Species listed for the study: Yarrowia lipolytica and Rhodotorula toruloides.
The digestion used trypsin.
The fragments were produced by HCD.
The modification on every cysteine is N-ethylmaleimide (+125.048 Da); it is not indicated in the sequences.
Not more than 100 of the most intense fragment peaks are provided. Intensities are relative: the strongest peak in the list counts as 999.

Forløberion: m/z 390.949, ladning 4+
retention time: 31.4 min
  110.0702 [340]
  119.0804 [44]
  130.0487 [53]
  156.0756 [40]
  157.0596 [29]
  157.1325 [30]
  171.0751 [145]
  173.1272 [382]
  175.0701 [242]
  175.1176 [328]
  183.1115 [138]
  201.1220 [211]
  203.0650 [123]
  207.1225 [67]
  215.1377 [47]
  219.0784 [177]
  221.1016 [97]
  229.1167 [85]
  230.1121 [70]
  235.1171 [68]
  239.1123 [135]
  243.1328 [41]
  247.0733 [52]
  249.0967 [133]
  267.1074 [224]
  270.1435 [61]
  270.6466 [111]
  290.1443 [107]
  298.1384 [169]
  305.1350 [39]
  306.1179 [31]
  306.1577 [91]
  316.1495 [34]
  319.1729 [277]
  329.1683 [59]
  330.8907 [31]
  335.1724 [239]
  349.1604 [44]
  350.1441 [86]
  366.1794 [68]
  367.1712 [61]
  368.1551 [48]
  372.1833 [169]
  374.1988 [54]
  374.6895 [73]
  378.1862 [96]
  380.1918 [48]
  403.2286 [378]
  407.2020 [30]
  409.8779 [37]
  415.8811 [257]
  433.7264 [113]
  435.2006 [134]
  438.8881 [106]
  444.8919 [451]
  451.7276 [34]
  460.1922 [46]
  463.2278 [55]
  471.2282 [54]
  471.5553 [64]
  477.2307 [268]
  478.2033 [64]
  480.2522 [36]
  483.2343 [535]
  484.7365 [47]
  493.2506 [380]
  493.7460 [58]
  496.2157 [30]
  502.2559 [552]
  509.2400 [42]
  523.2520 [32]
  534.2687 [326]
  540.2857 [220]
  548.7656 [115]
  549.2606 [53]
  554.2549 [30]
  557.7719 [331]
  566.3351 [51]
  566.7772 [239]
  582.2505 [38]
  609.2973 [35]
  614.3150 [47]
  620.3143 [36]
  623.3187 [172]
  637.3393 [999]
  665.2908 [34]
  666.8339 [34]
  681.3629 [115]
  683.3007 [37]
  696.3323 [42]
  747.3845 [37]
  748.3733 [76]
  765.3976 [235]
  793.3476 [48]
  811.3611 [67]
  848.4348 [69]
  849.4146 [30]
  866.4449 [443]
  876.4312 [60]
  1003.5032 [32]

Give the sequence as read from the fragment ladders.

Precursor m/z = 390.949, charge = 4+, neutral mass = 1559.767 Da.

Stepping through the y ions from the C-terminus, beginning from water plus a proton (19.018):
y1 175.1176: +156.0998 = R
y2 290.1443: +115.0267 = D
y3 403.2286: +113.0843 = L/I
y4 540.2857: +137.0571 = H
y5 637.3393: +97.0536 = P
y6 765.3976: +128.0583 = Q
y7 866.4449: +101.0473 = T
y8 1003.5032: +137.0583 = H
From the last y ion up to MH+: 557.27 = residues not identified by this step

b series, N-terminal end first, starting from the mass of a proton (1.007):
b2 229.1167: +228.1094 = a gap consistent with D + L/I, or E + V, or M + P
b3 316.1495: +87.0328 = S

Between the cleavages of b 316.1495 and y 1003.5032, by the precursor mass: 242.13 = a gap consistent with E + L/I, or K + N

Sequence with mass gaps: [gap 228.1094]S[gap 242.13]HTQPHLDR. I and L are not distinguished.

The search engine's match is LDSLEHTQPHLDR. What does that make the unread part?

LD accounts for the 228.1094 gap (calc. 228.111).
LE accounts for the 242.13 gap (calc. 242.127).
Total: 1559.769 Da calculated, 1559.767 Da from the precursor.

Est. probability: 99%
Explained peaks:
immonium H: 110.0702
DS-28 internal: 175.0701
y1: 175.1176
a2: 201.1220
DS internal: 203.0650
PH-28 internal: 207.1225
LE-28 internal: 215.1377
HT-18 internal: 221.1016
b2: 229.1167
TQ internal: 230.1121
PH internal: 235.1171
HT internal: 239.1123
LE internal: 243.1328
EH-18 internal: 249.0967
EH internal: 267.1074
y4^2: 270.6466
y2: 290.1443
b3-18: 298.1384
b3: 316.1495
y5^2: 319.1729
y8^3: 335.1724
HTQ-18 internal: 349.1604
EHT-18 internal: 350.1441
HTQ internal: 367.1712
EHT internal: 368.1551
y6-18^2: 374.1988
y6-17^2: 374.6895
y9^3: 378.1862
LEH internal: 380.1918
y3: 403.2286
y10^3: 415.8811
y7^2: 433.7264
y11^3: 444.8919
PHLD internal: 463.2278
y12^3: 483.2343
y8-18^2: 493.2506
y8-17^2: 493.7460
EHTQ internal: 496.2157
y8^2: 502.2559
y4: 540.2857
y9-18^2: 557.7719
y9^2: 566.7772
y10-18^2: 614.3150
y5-17: 620.3143
y10^2: 623.3187
y5: 637.3393
y11^2: 666.8339
y6-18: 747.3845
y6-17: 748.3733
y6: 765.3976
y7-18: 848.4348
y7-17: 849.4146
y7: 866.4449
y8: 1003.5032